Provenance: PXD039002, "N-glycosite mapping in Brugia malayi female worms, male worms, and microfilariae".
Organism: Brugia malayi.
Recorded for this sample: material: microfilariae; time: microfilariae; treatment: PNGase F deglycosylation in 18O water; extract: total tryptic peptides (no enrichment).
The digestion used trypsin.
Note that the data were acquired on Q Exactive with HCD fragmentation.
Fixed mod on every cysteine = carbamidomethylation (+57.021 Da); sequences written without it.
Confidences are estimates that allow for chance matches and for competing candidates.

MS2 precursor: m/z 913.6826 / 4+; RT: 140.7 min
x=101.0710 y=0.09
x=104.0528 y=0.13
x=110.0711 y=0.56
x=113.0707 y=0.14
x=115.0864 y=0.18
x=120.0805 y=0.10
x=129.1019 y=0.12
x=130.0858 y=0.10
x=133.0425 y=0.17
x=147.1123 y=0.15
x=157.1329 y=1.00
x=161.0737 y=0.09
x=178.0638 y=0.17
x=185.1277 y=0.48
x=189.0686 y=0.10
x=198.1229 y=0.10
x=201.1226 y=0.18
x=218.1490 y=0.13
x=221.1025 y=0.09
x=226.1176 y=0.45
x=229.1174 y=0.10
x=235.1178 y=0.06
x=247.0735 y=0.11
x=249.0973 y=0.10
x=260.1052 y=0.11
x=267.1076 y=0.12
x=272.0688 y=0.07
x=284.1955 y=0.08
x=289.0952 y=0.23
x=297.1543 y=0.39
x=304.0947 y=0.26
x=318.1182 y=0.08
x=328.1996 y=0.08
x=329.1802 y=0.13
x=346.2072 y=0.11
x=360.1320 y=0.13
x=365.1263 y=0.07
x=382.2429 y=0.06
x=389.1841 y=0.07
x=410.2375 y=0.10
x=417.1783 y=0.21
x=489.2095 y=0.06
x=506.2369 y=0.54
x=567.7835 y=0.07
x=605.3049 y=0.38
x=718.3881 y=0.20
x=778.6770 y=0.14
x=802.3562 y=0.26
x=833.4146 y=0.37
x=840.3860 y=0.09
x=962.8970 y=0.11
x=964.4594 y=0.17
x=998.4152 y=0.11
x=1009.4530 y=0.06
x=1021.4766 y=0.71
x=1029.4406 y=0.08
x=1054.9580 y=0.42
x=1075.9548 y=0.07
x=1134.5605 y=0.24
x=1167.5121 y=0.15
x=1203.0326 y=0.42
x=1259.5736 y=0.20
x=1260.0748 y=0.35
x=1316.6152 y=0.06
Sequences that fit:
1. AIVDCGFEHPSEVQHECIPQAILGMDIVCQAK | 0.65
2. AIVDCGFEHPSEVQHECIPQAILGMDVLCQAK | 0.30
Neutral mass: 3650.701 Da
Fragment annotation (top candidate):
101.0710,imm. Q
104.0528,imm. M
110.0711,imm. H
120.0805,imm. F
129.1019,y1-H2O
130.0858,y1-NH3
133.0425,imm. C(cam)
147.1123,y1
157.1329,a2
161.0737,internal-GM-CO
185.1277,b2
189.0686,internal-GM
198.1229,internal-PQ-CO
201.1226,y2-NH3
218.1490,y2
226.1176,internal-PQ
229.1174,internal-EV
235.1178,internal-HP
247.0735,internal-MD
249.0973,internal-EH-H2O
260.1052,internal-VC
267.1076,internal-EH
284.1955,b3
289.0952,internal-CQ
297.1543,internal-PQA
304.0947,internal-GMD
329.1802,y3-NH3
346.2072,y3
360.1320,internal-CQA
365.1263,internal-CGF
410.2375,internal-IPQA
417.1783,internal-LGMD
489.2095,y4-NH3
506.2369,y4
567.7835,y10++
605.3049,y5
718.3881,y6
778.6770,b20+++
802.3562,b21+++
833.4146,y7
964.4594,y8
998.4152,b17++
1021.4766,y9
1029.4406,b9
1054.9580,b18++
1134.5605,y10
1167.5121,b20++
1203.0326,b21++
1259.5736,b22++
1260.0748,b22++ 13C